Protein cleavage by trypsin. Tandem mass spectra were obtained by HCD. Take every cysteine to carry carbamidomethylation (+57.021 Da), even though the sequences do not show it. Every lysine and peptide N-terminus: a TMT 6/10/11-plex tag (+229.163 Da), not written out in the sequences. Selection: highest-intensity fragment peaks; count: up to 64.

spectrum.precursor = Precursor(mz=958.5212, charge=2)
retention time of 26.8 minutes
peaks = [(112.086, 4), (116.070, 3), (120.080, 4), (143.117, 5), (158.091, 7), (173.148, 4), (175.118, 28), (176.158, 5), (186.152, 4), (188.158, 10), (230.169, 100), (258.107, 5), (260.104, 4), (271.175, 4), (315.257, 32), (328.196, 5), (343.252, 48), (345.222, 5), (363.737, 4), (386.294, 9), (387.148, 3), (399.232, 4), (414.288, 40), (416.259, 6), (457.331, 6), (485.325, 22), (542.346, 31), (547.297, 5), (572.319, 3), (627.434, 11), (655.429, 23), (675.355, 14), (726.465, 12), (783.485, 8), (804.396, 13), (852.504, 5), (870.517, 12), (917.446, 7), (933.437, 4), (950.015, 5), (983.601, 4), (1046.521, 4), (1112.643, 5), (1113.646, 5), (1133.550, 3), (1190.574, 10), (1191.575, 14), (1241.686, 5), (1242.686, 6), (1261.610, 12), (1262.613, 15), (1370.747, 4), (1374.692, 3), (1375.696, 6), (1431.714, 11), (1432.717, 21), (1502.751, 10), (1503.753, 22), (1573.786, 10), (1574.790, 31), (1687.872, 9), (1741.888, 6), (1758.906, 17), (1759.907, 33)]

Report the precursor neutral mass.
Evaluating 2 × (m/z − 1.00728) gives 1915.028 Da.

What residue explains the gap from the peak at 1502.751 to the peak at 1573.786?
The two peaks differ by 71.035; this matches alanine (A), residue mass 71.037.

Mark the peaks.
175.12 = y1 +R; 345.22 = y3 +GL; 416.26 = y4 +A; 547.30 = y5 +M; 675.36 = y6 +Q; 804.40 = y7 +E; 933.44 = y8 +E; 1046.52 = y9 +L; 1133.55 = y10 +S; 1190.57 = y11 +G; 1261.61 = y12 +A; 1374.69 = y13 +L; 1431.71 = y14 +G; 1502.75 = y15 +A; 1573.79 = y16 +A; 343.25 = b1 +L; 414.29 = b2 +A; 485.33 = b3 +A; 542.35 = b4 +G; 655.43 = b5 +L; 726.47 = b6 +A; 783.49 = b7 +G; 870.52 = b8 +S; 983.60 = b9 +L; 1112.64 = b10 +E; 1241.69 = b11 +E; 158.09 = y1-NH3; 271.18 = y2-NH3; 328.20 = y3-NH3; 399.23 = y4-NH3; 852.50 = b8-H2O; 315.26 = a1; 386.29 = a2; 457.33 = a3; 627.43 = a5; 950.02 = precursor-NH3++; 258.11 = int(EQ); 260.10 = int(QM); 387.15 = int(EEQ); 112.09 = Imm-R-NH3; 230.17 = tag ion; 1113.65 = b10 iso1; 1191.58 = y11 iso1; 1242.69 = b11 iso1; 1262.61 = y12 iso1

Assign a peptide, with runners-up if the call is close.
#1 LAAGLAGSLEEQMAGLR	very strong

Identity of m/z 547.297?
At m/z 547.297 the ion is y5, which denotes the last 5 residues (MAGLR), charge 1+.

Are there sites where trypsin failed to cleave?
None.